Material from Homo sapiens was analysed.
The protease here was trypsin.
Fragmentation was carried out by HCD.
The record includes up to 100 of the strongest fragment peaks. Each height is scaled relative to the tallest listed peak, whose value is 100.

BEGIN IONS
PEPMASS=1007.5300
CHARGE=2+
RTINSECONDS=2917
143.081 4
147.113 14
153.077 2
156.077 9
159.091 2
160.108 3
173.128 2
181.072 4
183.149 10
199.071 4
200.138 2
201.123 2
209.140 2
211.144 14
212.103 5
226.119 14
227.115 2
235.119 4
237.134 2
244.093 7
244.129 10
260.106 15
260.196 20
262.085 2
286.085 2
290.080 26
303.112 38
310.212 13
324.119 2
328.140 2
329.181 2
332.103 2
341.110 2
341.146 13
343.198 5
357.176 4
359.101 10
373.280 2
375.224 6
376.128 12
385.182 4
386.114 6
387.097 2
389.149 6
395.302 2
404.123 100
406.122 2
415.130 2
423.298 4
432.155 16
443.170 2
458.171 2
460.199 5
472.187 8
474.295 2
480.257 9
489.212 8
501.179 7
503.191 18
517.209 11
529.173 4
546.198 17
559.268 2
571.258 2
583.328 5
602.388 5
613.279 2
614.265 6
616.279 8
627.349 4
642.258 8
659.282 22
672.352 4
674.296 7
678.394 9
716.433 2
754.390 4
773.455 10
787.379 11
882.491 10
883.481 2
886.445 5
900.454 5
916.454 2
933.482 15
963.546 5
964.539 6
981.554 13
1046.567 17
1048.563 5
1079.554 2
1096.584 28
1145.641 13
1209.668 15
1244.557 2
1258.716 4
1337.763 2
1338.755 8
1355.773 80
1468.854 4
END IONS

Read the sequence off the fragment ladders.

A precursor at m/z 1007.5300 with charge 2+ means a neutral mass of 2013.045 Da.

With water plus a proton (19.018) as the starting point, the y ladder from the C-terminus reads:
y1 147.113: +128.095 = K
y2 260.196: +113.083 = L/I
y3 375.224: +115.028 = D
y4 474.295: +99.071 = V
y5 602.388: +128.093 = K
y6 716.433: +114.045 = N
y7 773.455: +57.022 = G
y8 933.482: +160.027 = C(+57.02)
y9 1046.567: +113.085 = L/I
y10 1145.641: +99.074 = V
y11 1258.716: +113.075 = L/I
y12 1355.773: +97.057 = P
y13 1468.854: +113.081 = L/I
MH+ exceeds the last y ion by 545.20, corresponding to a gap that this step does not resolve

The b series is read from the N-terminus and starts from a proton (1.007):
b 143.081: +142.074 = maybe A + A
b 303.112: +160.031 = C(+57.02)
b 432.155: +129.043 = E
b 546.198: +114.043 = N
b 659.282: +113.084 = L/I

The steps fix <gap 142.074>C[Carbamidomethyl]ENLPLVLC[Carbamidomethyl]GNKVDLK, where a mass stands for residues that they leave open. I and L are not distinguished.

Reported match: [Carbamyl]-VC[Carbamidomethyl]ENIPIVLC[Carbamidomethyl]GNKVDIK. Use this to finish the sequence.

Gap 142.074 -> [Carbamyl]-V (142.074)
Its calculated mass is 2013.039 Da, and the precursor gives 2013.045.

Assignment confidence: 99%
Marked peaks: {"143.081": "b1", "147.113": "y1", "260.196": "y2", "303.112": "b2", "310.212": "int. PIV", "332.103": "int. C[Carbamidomethyl]GN", "343.198": "int. KVD", "357.176": "int. ENI", "375.224": "y3", "386.114": "int. C[Carbamidomethyl]EN-H2O", "404.123": "int. C[Carbamidomethyl]EN", "423.298": "int. IPIV", "432.155": "b3", "460.199": "int. C[Carbamidomethyl]GNK", "474.295": "y4", "517.209": "int. C[Carbamidomethyl]ENI", "529.173": "b4-NH3", "546.198": "b4", "583.328": "int. PIVLC[Carbamidomethyl]", "602.388": "y5", "642.258": "b5-NH3", "659.282": "b5", "678.394": "y12 2+", "716.433": "y6", "773.455": "y7", "916.454": "y8-NH3", "933.482": "y8", "1046.567": "y9", "1145.641": "y10", "1258.716": "y11", "1337.763": "y12-H2O", "1338.755": "y12-NH3", "1355.773": "y12", "1468.854": "y13"}